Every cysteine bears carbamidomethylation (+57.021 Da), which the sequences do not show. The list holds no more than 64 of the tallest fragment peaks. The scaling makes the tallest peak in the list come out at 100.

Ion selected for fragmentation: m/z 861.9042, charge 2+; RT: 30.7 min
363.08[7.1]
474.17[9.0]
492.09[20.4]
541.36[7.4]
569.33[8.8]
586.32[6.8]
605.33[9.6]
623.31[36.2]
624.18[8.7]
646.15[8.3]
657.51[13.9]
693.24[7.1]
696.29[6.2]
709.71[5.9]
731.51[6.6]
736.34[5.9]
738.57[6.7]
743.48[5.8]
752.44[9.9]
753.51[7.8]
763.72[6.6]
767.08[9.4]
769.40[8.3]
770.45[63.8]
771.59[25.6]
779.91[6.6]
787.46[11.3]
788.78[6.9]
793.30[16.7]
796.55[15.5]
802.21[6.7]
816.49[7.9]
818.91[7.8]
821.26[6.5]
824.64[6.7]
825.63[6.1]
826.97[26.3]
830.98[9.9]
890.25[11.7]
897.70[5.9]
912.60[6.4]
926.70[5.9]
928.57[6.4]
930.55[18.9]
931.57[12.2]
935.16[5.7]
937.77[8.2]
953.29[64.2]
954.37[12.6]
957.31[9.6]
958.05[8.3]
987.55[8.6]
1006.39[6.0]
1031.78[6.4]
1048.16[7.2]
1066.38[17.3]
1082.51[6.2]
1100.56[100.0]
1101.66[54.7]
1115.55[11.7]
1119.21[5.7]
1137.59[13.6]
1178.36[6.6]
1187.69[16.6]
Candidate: TKDLQAICGISCDEL
Assignment confidence: near certain, 99%
PTMs: only the fixed ones
Chemical formula: C70H119N19O27S2
Calculated monoisotopic mass: 1721.7964 Da
Precursor error: -1.5 ppm
Matched intensity: 63%
From protein: Thrombospondin-1 (THBS1, P07996)
Measured neutral mass: 1721.794 Da
Termini: one end was not made by the enzyme
Order taken from the database: T1-Q5, C12-E14
Peak assignments:
363.08[7.1] = unassigned
474.17[9.0] = unassigned
492.09[20.4] = unassigned
541.36[7.4] = unassigned
569.33[8.8] = b5-NH3
586.32[6.8] = b5
605.33[9.6] = y5-H2O
623.31[36.2] = y5
624.18[8.7] = y5 isotope
646.15[8.3] = unassigned
657.51[13.9] = b6
693.24[7.1] = unassigned
696.29[6.2] = unassigned
709.71[5.9] = unassigned
731.51[6.6] = unassigned
736.34[5.9] = y6
738.57[6.7] = unassigned
743.48[5.8] = unassigned
752.44[9.9] = b7-H2O
753.51[7.8] = unassigned
763.72[6.6] = unassigned
767.08[9.4] = unassigned
769.40[8.3] = unassigned
770.45[63.8] = b7
771.59[25.6] = b7 isotope
779.91[6.6] = unassigned
787.46[11.3] = unassigned
788.78[6.9] = unassigned
793.30[16.7] = y7
796.55[15.5] = b14^2
802.21[6.7] = unassigned
816.49[7.9] = unassigned
818.91[7.8] = unassigned
821.26[6.5] = unassigned
824.64[6.7] = unassigned
825.63[6.1] = unassigned
826.97[26.3] = unassigned
830.98[9.9] = unassigned
890.25[11.7] = unassigned
897.70[5.9] = unassigned
912.60[6.4] = b8-H2O
926.70[5.9] = unassigned
928.57[6.4] = unassigned
930.55[18.9] = b8
931.57[12.2] = b8 isotope
935.16[5.7] = unassigned
937.77[8.2] = unassigned
953.29[64.2] = y8
954.37[12.6] = y8 isotope
957.31[9.6] = unassigned
958.05[8.3] = unassigned
987.55[8.6] = b9
1006.39[6.0] = unassigned
1031.78[6.4] = unassigned
1048.16[7.2] = unassigned
1066.38[17.3] = y9
1082.51[6.2] = b10-H2O
1100.56[100.0] = b10
1101.66[54.7] = b10 isotope
1115.55[11.7] = unassigned
1119.21[5.7] = unassigned
1137.59[13.6] = y10
1178.36[6.6] = unassigned
1187.69[16.6] = b11

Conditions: Sample origin: Homo sapiens. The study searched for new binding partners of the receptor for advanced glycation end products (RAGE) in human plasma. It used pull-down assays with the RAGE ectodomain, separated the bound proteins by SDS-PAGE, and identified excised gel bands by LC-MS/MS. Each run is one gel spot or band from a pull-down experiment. The sample: material: plasma; extract: pull-down eluate, SDS-PAGE gel band, trypsin and chymotrypsin in-gel digest; fraction: gel spot 35. Enzymatic digestion was performed using chymotrypsin. Acquired on LTQ Orbitrap with CID. Low-resolution MS/MS; allow 0.5 m/z on fragment masses.